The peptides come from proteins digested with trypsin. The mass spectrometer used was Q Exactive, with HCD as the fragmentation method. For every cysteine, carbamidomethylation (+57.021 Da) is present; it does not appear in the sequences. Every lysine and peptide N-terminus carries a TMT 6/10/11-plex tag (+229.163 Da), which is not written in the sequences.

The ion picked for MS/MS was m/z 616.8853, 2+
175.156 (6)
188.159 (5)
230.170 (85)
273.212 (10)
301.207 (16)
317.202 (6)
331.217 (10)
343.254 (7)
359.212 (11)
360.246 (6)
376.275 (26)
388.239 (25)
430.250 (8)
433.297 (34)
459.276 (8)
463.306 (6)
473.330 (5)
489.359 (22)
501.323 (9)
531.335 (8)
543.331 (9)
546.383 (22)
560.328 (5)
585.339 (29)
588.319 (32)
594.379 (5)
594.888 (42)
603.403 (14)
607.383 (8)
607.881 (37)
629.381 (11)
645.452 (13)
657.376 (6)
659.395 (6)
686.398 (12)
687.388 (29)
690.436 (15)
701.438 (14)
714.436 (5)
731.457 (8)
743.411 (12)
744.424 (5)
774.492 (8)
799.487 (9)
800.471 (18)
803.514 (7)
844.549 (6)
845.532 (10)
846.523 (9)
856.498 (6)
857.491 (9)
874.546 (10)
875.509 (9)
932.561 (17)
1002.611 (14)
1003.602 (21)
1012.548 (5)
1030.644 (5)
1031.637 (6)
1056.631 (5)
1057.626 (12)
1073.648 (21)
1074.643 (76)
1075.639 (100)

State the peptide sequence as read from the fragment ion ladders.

From precursor m/z 616.8853 and charge 2+, the neutral mass comes to 1231.756 Da.

With water plus a proton (19.018) as the starting point, the y ladder from the C-terminus reads:
y1 376.275: +357.257 = K(+229.16)
y2 433.297: +57.022 = G
y3 546.383: +113.086 = L/I
y4 645.452: +99.069 = V
y5 774.492: +129.040 = E
y6 845.532: +71.040 = A
y7 932.561: +87.029 = S
Remainder from the last y ion to MH+: 300.20 = A with the terminal +229.16

From the N-terminus, the b series, with one proton (1.007) as its origin:
b1 301.207: +300.200 = A with the terminal +229.16
b2 388.239: +87.032 = S
b3 459.276: +71.037 = A
b4 588.319: +129.043 = E
b5 687.388: +99.069 = V
b6 800.471: +113.083 = L/I
b7 857.491: +57.020 = G
The whole peptide (MH+ - H2O) lies 357.26 above the last b ion, matching K(+229.16)

With a calculated mass of 1231.754 Da, ASAEVLGK is the matched peptide. The ladders do not distinguish L from I.

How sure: 99%
Peak labels: cleaved tag = 230.170 | precursor-H2O²⁺ = 607.881 | y2 = 433.297 | b4 = 588.319 | b5 = 687.388 | y1 = 376.275 | b2 = 388.239 | y3 = 546.383 | b6 = 800.471 | y7 = 932.561 | b1 = 301.207 | y4 = 645.452 | y6 = 845.532 | a1 = 273.212 | b7 = 857.491 | y5 = 774.492 | b3 = 459.276 | a5 = 659.395 | a2 = 360.246 | a4 = 560.328
Probably co-isolated: SAIQGIGK, 2+, precursor 616.39. Ions: b3 = 501.323 | y4 = 603.403 | b4 = 629.381 | b5 = 686.398 | y5 = 731.457 | b6 = 799.487 | y6 = 844.549